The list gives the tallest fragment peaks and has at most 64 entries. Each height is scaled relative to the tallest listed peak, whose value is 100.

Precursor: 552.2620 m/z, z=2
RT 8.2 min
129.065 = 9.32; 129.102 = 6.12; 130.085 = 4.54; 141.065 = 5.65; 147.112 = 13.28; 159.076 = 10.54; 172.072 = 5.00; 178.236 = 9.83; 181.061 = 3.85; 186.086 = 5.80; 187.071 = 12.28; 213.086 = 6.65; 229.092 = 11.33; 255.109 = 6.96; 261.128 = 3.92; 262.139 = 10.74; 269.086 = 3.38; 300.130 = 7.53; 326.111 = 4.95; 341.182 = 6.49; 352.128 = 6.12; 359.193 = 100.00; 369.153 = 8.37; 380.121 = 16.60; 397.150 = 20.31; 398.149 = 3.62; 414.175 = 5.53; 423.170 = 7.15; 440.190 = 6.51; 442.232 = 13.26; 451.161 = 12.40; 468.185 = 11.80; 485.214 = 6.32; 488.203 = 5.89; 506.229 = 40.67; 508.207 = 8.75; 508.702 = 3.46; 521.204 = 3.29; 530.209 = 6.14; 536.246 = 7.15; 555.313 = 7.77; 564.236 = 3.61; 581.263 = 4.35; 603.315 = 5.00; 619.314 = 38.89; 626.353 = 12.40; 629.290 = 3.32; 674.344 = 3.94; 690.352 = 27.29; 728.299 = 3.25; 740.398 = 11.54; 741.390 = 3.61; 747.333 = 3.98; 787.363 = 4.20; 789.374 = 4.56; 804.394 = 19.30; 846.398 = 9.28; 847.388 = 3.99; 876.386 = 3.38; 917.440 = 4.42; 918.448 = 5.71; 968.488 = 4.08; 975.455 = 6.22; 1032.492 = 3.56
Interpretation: AGGNNAIM(ox)PDK 99%
Intensity explained: 68% | Cleavages seen: 10 of 10 | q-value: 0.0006 | Specificity: one end was not made by the enzyme | Order taken from the database: none
Fragment ions: 359.193 -> y_3+, 506.229 -> y_4+, 619.314 -> y_5+, 690.352 -> y_6+, 397.150 -> b_5-NH3+, 804.394 -> y_7+, 147.112 -> y_1+, 442.232 -> y_4-CH4SO+, 626.353 -> y_6-CH4SO+, 468.185 -> b_6-NH3+, 740.398 -> y_7-CH4SO+, 229.092 -> int. NN, 262.139 -> y_2+, 129.065 -> b_2+, 555.313 -> y_5-CH4SO+, 300.130 -> b_4+, 213.086 -> int. PD, 341.182 -> y_3-H2O+, 485.214 -> b_6+, 975.455 -> y_9+, 129.102 -> y_1-H2O+, 186.086 -> b_3+, 918.448 -> y_8+, 414.175 -> b_5+, 172.072 -> int. GN, 130.085 -> y_1-NH3+, 581.263 -> b_7-NH3+, 787.363 -> y_7-NH3+, 261.128 -> int. IM(ox), 1032.492 -> y_10+, 728.299 -> b_8-NH3+

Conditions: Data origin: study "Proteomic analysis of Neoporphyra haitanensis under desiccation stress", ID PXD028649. Source species: Pyropia haitanensis. Proteins were cut into peptides with trypsin. Mass spectrometer: Orbitrap Fusion Lumos. Fragmentation method: HCD.